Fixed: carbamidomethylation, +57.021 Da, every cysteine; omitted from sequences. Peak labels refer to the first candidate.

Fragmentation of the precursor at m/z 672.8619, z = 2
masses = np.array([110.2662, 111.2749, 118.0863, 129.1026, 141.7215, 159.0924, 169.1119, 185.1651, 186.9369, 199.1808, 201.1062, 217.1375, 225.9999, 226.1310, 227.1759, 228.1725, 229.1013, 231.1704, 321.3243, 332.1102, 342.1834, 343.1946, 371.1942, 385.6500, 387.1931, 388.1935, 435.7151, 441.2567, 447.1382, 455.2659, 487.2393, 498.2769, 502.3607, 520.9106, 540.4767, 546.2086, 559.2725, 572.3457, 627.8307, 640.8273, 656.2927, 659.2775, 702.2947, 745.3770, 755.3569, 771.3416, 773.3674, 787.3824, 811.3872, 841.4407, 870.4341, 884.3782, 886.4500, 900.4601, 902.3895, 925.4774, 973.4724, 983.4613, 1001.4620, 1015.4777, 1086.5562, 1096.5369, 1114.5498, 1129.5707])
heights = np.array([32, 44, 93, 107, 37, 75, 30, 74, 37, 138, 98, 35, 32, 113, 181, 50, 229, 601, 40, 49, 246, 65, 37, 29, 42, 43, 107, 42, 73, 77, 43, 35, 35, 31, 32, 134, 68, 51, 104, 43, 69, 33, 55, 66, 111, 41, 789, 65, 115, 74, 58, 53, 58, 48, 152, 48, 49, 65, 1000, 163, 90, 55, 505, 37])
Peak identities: y1 +V = 118.0863, y2 +L = 231.1704, y5 +PMI = 572.3457, b2 +VK = 228.1725, b3 +D = 343.1946, b5 +TD = 559.2725, b7 +DV = 773.3674, b7^2+ = 387.1931, b8 +P = 870.4341, b8^2+ = 435.7151, b9 +M = 1001.4620, b10 +I = 1114.5498, b6-18 = 656.2927, b7-18 = 755.3569, b9-18 = 983.4613, b10-18 = 1096.5369, a7 = 745.3770, a9 = 973.4724, a10 = 1086.5562, int. IL-28 = 199.1808, int. PM-28 = 201.1062, int. IL = 227.1759, int. PM = 229.1013, int. DTD = 332.1102, int. PMI = 342.1834, int. VPMI = 441.2567, int. DTDD = 447.1382, int. PMIL = 455.2659
Assignment: VKDTDDVPMILV 0.99
Mods: none | Formula: C59H101N13O20S | Intensity explained: 70% | Cleavages seen: 8 of 11 | Peptide ends: one end was not made by the enzyme

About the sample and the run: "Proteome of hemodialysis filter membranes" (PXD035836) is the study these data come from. In terms of species, the sample is from Homo sapiens. Sample details: material: hemodialysis membrane eluate; clinical group: end stage renal disease; treatment: hemodialysis; extract: chaotropic buffer elution; time: day 5; method: Orbitrap Exploris 480 with FAIMS. The digest was prepared with trypsin. Fragmentation was done with HCD.